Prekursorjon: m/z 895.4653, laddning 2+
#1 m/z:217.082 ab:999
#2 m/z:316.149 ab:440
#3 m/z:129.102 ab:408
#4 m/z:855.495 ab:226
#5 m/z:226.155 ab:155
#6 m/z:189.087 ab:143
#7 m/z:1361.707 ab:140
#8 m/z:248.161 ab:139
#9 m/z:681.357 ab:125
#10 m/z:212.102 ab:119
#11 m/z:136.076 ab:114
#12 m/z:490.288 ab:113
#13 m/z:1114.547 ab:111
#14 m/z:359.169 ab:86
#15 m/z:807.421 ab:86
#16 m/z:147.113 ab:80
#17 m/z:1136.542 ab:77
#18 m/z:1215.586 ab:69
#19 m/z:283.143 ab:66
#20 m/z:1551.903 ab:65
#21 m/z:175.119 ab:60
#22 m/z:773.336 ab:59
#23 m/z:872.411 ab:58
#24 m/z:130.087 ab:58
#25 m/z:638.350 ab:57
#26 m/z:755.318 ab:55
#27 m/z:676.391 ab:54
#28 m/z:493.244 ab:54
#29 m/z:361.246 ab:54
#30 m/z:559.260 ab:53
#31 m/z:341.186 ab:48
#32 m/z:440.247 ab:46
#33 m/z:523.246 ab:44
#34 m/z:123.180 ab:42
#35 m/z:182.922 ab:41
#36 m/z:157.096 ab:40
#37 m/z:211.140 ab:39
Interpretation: SEVLPKDVDMSVELTK (prob. 99%)
Calculated mass: 1788.9179 Da
Error: -1.0 ppm
Bond coverage: 10 of 15
Protein's organism: Priestia megaterium
Observed mass: 1788.916 Da
Residues the ladder does not order: S1-E2, P5-K6, D7-D9, S11-V12
Peaks accounted for:
mz,ion
129.102,y1-H2O
130.087,y1-NH3
147.113,y1
189.087,a2
217.082,b2
226.155,internal-PK
248.161,y2
316.149,b3
361.246,y3
490.288,y4
676.391,y6
681.357,y12(2+)
807.421,y7
1114.547,b10
1136.542,y10
1361.707,y12

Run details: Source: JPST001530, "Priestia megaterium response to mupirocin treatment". Biological source: Priestia megaterium NBRC 15308 = ATCC 14581. Digestion of the proteins employed trypsin. Instrument of acquisition: Q Exactive.